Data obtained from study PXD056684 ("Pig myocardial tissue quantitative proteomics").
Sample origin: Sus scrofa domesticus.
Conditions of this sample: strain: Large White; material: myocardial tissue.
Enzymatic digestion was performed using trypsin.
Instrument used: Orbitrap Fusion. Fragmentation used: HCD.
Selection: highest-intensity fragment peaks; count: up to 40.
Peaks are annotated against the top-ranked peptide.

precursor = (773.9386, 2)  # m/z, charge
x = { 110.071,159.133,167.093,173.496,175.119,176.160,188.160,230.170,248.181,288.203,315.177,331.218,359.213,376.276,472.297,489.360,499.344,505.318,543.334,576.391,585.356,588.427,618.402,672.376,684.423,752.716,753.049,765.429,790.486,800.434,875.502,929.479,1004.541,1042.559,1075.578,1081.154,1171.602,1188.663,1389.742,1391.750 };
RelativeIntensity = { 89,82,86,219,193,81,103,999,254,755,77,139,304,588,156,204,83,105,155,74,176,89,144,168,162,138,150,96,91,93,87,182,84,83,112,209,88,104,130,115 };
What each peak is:
y1 +K[TMT6plex]: 376.276
y2 +E: 505.318
y3 +L: 618.402
y5 +QE: 875.502
y6 +E: 1004.541
y7 +A: 1075.578
y8 +L: 1188.663
b1 +[TMT6plex]-E: 359.213
b2 +L: 472.297
b3 +A: 543.334
b4 +E: 672.376
b5 +Q: 800.434
b6 +E: 929.479
b7 +L: 1042.559
b8 +E: 1171.602
a1: 331.218
precursor-NH3^2+: 765.429
intact tag: 230.170
Candidates: {"[TMT6plex]-ELAEQELEK[TMT6plex]": "99%"}
Mods: a TMT 6/10/11-plex tag on the N-terminus and a TMT 6/10/11-plex tag on K9; Calculated mass: 1545.8656 Da; Explained intensity: 51%; Bonds covered: 8 of 8; Precursor neutral mass: 1545.863 Da